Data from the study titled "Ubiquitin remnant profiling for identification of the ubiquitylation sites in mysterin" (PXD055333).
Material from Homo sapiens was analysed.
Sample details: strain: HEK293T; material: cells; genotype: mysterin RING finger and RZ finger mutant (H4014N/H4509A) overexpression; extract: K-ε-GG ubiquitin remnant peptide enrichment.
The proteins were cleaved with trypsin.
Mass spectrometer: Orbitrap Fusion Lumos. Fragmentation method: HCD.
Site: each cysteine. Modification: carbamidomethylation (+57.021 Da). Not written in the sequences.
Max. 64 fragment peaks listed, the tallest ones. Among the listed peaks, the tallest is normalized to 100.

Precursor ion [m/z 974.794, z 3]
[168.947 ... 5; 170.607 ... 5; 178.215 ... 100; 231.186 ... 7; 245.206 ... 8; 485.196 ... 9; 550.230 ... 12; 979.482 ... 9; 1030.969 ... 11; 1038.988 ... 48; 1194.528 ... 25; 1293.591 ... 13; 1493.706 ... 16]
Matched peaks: 550.230 = y4, 1194.528 = y8, 1293.591 = y9 +V, 1493.706 = y11 +SL, 1038.988 = y17^2, 485.196 = int PGNSE
Peptide matches:
1. MTANSVLEPGNSEVSLVCEK[GG]LCNEK	toss-up
Observed mass: 2921.360 Da